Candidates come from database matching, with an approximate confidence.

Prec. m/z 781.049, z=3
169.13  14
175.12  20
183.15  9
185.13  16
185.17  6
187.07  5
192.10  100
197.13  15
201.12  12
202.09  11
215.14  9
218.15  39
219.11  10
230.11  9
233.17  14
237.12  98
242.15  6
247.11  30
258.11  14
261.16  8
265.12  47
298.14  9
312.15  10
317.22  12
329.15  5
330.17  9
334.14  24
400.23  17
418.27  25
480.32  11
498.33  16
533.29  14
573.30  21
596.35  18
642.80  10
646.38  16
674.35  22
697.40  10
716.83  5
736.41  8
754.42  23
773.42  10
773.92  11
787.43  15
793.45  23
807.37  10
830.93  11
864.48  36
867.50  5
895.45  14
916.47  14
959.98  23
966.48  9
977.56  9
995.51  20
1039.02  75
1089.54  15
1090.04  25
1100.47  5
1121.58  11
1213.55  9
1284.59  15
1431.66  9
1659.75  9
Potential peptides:
#1 YTSAEEDRPEWLAFLDTVAK | 99%
Mods: none; Chemical formula: C106H157N25O35; Intensity explained: 56%; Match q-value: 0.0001; Taxon: Myxococcus xanthus; Observed mass: 2340.125 Da; Order taken from the database: R8-W11, A19-K20
Peak annotations: 218.15 y2, 317.22 y3, 418.27 y4, 533.29 y5, 646.38 y6, 793.45 y7, 864.48 y8, 977.56 y9, 773.42 y13²⁺, 830.93 y14²⁺, 895.45 y15²⁺, 959.98 y16²⁺, 995.51 y17²⁺, 1039.02 y18²⁺, 1089.54 y19²⁺, 265.12 b2, 201.12 y2-NH3, 247.11 b2-H2O, 334.14 b3-H2O, 237.12 a2, 185.13 LA internal, 219.11 AF internal, 233.17 FL-CO internal, 261.16 FL internal, 312.15 LDT-H2O internal, 330.17 LDT internal, 773.92 y13²⁺ M+1, 1090.04 y19²⁺ M+1

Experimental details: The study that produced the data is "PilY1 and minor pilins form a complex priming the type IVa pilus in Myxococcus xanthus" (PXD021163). The analysed material came from Myxococcus xanthus DK 1622. Experimental condition: strain: DK1622 derivative. Cleaved with trypsin. Which instrument? Q Exactive.